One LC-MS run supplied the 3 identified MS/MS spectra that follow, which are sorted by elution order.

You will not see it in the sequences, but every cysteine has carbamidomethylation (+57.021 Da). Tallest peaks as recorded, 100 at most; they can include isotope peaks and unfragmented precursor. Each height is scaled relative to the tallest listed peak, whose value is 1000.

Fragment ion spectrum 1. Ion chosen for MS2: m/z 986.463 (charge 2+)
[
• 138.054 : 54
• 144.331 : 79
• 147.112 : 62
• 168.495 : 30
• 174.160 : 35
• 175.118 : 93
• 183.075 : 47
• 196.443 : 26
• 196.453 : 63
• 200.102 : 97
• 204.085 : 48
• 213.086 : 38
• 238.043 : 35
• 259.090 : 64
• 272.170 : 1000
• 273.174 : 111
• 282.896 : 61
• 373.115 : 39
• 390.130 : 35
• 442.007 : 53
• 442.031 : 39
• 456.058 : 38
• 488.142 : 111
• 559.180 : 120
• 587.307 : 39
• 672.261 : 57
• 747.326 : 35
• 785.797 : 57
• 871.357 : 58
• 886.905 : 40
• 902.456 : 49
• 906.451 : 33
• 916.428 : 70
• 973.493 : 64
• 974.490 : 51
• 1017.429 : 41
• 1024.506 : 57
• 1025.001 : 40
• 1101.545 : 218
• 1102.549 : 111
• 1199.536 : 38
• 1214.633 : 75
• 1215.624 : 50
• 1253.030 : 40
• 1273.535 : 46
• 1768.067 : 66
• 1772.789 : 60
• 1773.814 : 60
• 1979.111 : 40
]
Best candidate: AQPDCDALGAASEVSLDPR [0.90]
Elemental formula: C80H130N24O32S
Stretches of unproven order: A1-Q2, P3-A7, G9-A10, S12-V14, S15-D17
Interpreted peaks: 175.12 y1, 183.08 b2-NH3, 200.10 b2, 213.09 int. PD, 272.17 y2, 273.17 y2 isotope, 373.12 int. PDC, 488.14 int. PDCD, 559.18 int. PDCDA, 587.31 y5, 672.26 int. PDCDAL, 871.36 b8, 886.91 y17 2+, 902.46 y8, 973.49 y9, 974.49 y9 isotope, 1101.55 y11, 1102.55 y11 isotope, 1214.63 y12, 1772.79 y17

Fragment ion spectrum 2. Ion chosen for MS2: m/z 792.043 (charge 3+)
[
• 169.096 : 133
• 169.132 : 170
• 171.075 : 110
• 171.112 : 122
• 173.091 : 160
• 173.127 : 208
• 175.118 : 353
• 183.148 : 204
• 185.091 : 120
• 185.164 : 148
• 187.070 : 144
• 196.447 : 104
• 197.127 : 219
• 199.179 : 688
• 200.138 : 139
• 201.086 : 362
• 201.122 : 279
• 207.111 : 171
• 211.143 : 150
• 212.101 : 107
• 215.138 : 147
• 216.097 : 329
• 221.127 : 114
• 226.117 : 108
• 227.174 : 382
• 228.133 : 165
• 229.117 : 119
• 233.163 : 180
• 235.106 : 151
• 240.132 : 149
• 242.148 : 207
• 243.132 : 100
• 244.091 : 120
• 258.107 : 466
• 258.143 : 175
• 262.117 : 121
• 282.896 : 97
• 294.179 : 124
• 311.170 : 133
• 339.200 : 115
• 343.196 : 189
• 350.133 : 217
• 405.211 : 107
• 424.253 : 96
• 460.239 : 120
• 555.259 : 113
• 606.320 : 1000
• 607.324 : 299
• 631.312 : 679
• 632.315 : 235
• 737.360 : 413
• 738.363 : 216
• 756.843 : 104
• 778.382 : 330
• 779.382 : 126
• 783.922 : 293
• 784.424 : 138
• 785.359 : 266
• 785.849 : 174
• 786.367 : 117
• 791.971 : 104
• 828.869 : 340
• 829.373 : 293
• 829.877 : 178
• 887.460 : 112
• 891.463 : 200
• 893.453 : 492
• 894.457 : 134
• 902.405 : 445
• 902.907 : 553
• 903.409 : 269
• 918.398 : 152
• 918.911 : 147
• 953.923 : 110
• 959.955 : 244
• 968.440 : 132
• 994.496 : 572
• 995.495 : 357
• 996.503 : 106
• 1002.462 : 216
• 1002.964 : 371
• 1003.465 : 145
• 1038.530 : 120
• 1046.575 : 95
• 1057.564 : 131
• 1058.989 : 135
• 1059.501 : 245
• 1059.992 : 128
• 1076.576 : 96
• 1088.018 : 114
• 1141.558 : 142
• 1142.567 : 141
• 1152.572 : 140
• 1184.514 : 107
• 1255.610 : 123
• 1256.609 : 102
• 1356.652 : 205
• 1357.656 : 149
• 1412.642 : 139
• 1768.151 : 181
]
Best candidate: AEGLSLFSGTGGLTDRPCYNMK [0.99]
Elemental formula: C101H160N28O34S2
Stretches of unproven order: A1-E2, S5-L6, T10-L13, T14-D15, R16-C18, Y19-K22
Interpreted peaks: 173.09 a2, 201.09 b2, 258.11 b3, 555.26 y4, 756.84 y13 2+, 785.36 y14 2+, 828.87 y15 2+, 829.37 y15 2+ isotope, 829.88 y15 2+ 2nd isotope, 902.41 y16 2+, 902.91 y16 2+ isotope, 903.41 y16 2+ 2nd isotope, 968.44 y7, 1002.46 y18 2+, 1002.96 y18 2+ isotope, 1003.47 y18 2+ 2nd isotope, 1058.99 y19 2+, 1059.50 b12-H2O, 1184.51 y9
Probable co-eluting peptide: ILTNFTGVMPSQFK/2 at m/z 791.92, with 227.17 b2, 294.18 y2, 606.32 y5, 737.36 y6, 893.45 y8, 994.50 y9, 1141.56 y10, 1255.61 y11, 1356.65 y12

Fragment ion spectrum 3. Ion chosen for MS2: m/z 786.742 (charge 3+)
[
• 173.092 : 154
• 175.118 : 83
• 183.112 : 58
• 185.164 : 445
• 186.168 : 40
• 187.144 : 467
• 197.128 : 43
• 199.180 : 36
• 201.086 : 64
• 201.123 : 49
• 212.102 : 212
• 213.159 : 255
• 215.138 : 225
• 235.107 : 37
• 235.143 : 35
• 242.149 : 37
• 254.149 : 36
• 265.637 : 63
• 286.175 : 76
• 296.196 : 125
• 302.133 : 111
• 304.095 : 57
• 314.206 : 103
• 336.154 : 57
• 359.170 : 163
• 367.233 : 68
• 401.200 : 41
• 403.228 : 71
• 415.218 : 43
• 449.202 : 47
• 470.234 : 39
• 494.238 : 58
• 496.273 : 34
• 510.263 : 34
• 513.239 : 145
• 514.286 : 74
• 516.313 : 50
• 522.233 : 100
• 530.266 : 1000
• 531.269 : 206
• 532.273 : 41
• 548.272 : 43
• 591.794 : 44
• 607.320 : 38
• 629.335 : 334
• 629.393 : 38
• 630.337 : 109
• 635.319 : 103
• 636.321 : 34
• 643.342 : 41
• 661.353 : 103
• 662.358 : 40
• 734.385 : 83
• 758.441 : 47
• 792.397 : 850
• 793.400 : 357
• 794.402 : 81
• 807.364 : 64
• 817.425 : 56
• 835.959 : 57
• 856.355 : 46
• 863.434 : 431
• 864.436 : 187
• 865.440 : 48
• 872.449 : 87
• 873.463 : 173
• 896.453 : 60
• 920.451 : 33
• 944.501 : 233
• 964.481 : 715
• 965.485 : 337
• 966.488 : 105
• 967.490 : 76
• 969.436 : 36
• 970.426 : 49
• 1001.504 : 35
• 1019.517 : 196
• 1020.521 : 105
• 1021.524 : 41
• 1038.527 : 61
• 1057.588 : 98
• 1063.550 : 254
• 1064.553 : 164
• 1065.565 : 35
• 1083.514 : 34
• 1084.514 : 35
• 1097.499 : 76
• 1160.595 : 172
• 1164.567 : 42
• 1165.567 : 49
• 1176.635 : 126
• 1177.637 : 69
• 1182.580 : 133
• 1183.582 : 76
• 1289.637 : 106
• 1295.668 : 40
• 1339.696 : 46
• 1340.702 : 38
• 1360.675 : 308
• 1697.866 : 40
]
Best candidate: VITAEFPNFYLVTAYVPNSGR [0.99]
Elemental formula: C111H164N26O31
Stretches of unproven order: V1-I2, A4-E5, P7-N8, P17-G20
Interpreted peaks: 173.09 int. TA, 175.12 y1, 183.11 int. VT-H2O, 185.16 a2, 186.17 a2 isotope, 187.14 int. IT-CO, 197.13 int. VP, 201.09 int. AE, 201.12 int. VT, 212.10 int. PN, 213.16 b2, 215.14 int. IT, 235.11 int. AY, 265.64 y5 2+, 286.18 int. ITA, 296.20 b3-H2O, 302.13 int. TAE, 314.21 b3, 336.15 int. TAY, 359.17 int. FPN, 367.23 b4-H2O, 415.22 int. ITAE, 449.20 int. TAEF, 496.27 b5-H2O, 513.24 y5-NH3, 514.29 b5, 522.23 int. PNFY, 530.27 y5, 531.27 y5 isotope, 532.27 y5 2nd isotope, 629.34 y6, 630.34 y6 isotope, 635.32 int. PNFYL, 636.32 int. PNFYL isotope, 643.34 b6-H2O, 661.35 b6, 662.36 b6 isotope, 734.39 int. PNFYLV, 792.40 y7, 793.40 y7 isotope, 794.40 y7 2nd isotope, 863.43 y8, 864.44 y8 isotope, 865.44 y8 2nd isotope, 872.45 b8, 964.48 y9, 965.49 y9 isotope, 966.49 y9 2nd isotope, 967.49 y9 3rd isotope, 1001.50 b9-H2O, 1019.52 b9, 1020.52 b9 isotope, 1021.52 b9 2nd isotope, 1063.55 y10, 1064.55 y10 isotope, 1065.57 y10 2nd isotope, 1164.57 b10-H2O, 1165.57 b10-H2O isotope, 1176.64 y11, 1177.64 y11 isotope, 1182.58 b10, 1183.58 b10 isotope, 1295.67 b11, 1339.70 y12, 1340.70 y12 isotope, 1697.87 y15

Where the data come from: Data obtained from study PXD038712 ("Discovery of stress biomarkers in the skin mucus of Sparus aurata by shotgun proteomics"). The sample originates from Sparus aurata. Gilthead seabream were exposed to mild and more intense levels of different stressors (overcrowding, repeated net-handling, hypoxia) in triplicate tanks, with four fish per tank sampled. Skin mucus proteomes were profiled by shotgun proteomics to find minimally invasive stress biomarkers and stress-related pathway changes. The sample: material: skin mucus; treatment: hypoxia. The proteins underwent trypsin digestion. Data acquired on Q Exactive.